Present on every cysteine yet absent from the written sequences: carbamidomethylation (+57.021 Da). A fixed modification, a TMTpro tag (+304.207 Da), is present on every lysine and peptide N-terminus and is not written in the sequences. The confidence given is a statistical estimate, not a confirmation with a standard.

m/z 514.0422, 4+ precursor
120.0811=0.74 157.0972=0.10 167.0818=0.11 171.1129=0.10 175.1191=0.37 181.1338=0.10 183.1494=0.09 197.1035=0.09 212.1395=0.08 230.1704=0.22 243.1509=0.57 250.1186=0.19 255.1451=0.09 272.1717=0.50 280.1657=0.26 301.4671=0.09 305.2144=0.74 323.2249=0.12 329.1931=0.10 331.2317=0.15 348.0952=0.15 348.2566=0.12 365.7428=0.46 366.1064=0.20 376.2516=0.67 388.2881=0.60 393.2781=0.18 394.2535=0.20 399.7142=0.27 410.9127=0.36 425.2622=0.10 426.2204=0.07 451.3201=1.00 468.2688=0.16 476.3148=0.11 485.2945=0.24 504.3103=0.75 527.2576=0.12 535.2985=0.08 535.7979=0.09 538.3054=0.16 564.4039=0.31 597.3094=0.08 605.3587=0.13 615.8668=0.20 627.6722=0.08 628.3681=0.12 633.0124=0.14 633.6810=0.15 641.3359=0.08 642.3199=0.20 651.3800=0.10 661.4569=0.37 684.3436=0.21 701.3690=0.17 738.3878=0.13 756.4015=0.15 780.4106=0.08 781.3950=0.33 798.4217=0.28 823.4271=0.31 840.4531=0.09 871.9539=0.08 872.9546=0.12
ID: AQFGDKPSEGRPR - 0.99
Modified residues: only the fixed ones | Elemental formula: C77[13C]14H147N23[15N]4O26 | Calculated monoisotopic mass: 2052.1362 Da | Matched intensity: 52% | Cleavages seen: 9 of 12 | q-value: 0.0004 | Source protein: DNA-directed RNA polymerases I, II, and III subunit RPABC1 (Polr2e, Q80UW8) | Residues: 42-54 | Taxon: Mus musculus | Neutral mass: 2052.140 Da
Marked peaks: 120.0811 = imm(F); 175.1191 = y(1); 243.1509 = y(4)^2; 255.1451 = y(2)-NH3; 272.1717 = y(2); 305.2144 = tag ion; 348.2566 = a(1); 376.2516 = b(1); 399.7142 = y(7)^2; 410.9127 = y(8)^3; 476.3148 = a(2); 485.2945 = y(4); 504.3103 = b(2); 527.2576 = int. PSEGR; 597.3094 = y(5)-NH3; 605.3587 = int. GDK; 615.8668 = y(8)^2; 628.3681 = b(6)^2; 651.3800 = b(3); 684.3436 = y(6)-NH3; 701.3690 = y(6); 780.4106 = y(7)-H2O; 781.3950 = y(7)-NH3; 798.4217 = y(7); 823.4271 = b(5)

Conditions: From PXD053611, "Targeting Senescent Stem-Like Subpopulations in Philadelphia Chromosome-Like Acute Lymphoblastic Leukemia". The sample material stems from Mus musculus. Recorded for this sample: run type: fraction series; material: leukemia cells from xenograft; health: CRLF2-rearranged Ph-like B-cell acute lymphoblastic leukemia; treatment: ruxolitinib in vivo; extract: TiO2 phosphopeptide enrichment; mixed channels: ruxolitinib 0, 3, 7, 28, 56 days in two xenograft models; fraction: 13. The protease here was trypsin. These are HCD spectra acquired on Q Exactive HF.